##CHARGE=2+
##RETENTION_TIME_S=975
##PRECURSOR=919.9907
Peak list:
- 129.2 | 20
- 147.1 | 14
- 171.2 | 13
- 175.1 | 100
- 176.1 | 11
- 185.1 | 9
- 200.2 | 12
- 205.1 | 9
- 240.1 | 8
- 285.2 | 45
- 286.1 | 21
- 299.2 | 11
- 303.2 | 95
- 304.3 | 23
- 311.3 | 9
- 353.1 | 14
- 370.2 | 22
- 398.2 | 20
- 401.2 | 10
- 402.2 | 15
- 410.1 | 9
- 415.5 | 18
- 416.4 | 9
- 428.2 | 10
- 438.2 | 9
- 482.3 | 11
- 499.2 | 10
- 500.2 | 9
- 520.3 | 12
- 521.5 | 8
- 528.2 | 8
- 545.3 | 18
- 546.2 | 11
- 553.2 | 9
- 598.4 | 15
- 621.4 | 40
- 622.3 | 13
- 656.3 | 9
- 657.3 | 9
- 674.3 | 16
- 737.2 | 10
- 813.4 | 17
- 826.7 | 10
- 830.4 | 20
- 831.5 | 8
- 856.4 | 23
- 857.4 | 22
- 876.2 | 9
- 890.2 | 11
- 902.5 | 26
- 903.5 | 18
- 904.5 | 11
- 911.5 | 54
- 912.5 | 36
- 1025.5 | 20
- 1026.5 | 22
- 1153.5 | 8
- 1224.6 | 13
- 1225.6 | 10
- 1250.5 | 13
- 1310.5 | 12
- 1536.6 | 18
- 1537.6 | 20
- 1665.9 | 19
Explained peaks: 175.1: y1 +R, 303.2: y2 +K, 545.3: y4 +IE, 674.3: y5 +E, 830.4: y6 +R, 621.4: y10(2+), 171.2: b2 +VA, 285.2: b3 +N, 398.2: b4 +L, 598.4: b6 +AE, 1536.6: b14, 528.2: y4-NH3, 656.3: y5-H2O, 657.3: y5-NH3, 813.4: y6-NH3, 1025.5: y8-NH3, 1224.6: y10-NH3, 370.2: a4, 831.5: y6+i, 1225.6: y10-NH3+i, 1537.6: b14+i
Peptide: VANLAEAQPDREIEKR
Est. probability: 0.99
Modified residues: none; Calculated mass: 1837.9646 Da; Share of listed intensity explained: 46%; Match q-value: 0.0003; Protein match: Glycine--tRNA ligase beta subunit (glyS, P67031); Location: 58-73; Observed mass: 1837.967 Da; Stretches of unproven order: V1-A2, A5-E6, A7-D10, I13-E14

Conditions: Taxonomy: Escherichia coli. Overnight Mueller-Hinton II broth cultures pelleted; lysis in deoxycholate buffer with heat and sonication, reduction, alkylation, acetone precipitation, trypsin digestion; nano-LC C18 90-min gradient, Orbitrap Fusion Lumos DDA, HCD with ion trap MS/MS. Sample details: material: cell pellet; medium: Mueller-Hinton II broth; time: overnight culture. The proteins were cleaved with trypsin. Instrument = Orbitrap Fusion Lumos; fragmentation = HCD. Fragment m/z values are accurate only to about 0.5.